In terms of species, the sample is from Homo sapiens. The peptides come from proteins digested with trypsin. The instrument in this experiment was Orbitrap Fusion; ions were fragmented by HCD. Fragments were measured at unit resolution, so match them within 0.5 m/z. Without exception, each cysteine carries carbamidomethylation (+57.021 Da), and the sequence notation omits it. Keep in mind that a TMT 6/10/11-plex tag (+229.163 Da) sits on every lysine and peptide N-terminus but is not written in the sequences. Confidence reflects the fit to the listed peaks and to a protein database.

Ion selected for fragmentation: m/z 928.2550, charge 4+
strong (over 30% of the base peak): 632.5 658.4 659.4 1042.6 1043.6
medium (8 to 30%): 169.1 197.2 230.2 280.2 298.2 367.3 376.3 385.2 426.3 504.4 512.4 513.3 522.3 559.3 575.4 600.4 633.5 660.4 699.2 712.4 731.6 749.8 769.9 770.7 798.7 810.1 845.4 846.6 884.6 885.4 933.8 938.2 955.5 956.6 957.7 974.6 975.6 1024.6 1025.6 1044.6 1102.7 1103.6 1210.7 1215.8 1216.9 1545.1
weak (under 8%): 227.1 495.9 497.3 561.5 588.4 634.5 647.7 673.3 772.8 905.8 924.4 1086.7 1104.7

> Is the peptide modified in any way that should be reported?
No reportable modification.

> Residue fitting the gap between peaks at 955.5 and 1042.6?
A difference of 87.1 is observed; it matches serine (S), residue mass 87.0.

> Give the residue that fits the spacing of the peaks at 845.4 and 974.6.
Gap 129.2: glutamate (E), residue mass 129.0.

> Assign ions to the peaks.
{"y1 +K": 376.3, "y2 +Q": 504.4, "y3 +A": 575.4, "y4 +G": 632.5, "y5 +V": 731.6, "y6 +N": 845.4, "y7 +E": 974.6, "y8 +Q": 1102.7, "y9 +I": 1215.8, "y19²⁺": 1086.7, "b3 +EEA": 559.3, "b3²⁺": 280.2, "b4 +V": 658.4, "b6 +PE": 884.6, "b7 +A": 955.5, "b8 +S": 1042.6, "b14²⁺": 798.7, "y7-NH3": 957.7, "b8-H2O": 1024.6, "a10": 1210.7, "y4 13C": 633.5, "y7 13C": 975.6, "b8-H2O 13C": 1025.6, "y8 13C": 1103.6, "y9 13C": 1216.9}

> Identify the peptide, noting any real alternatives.
EEAVPEASPVTQAGASVITVETVIQENVGAQK, probability 0.99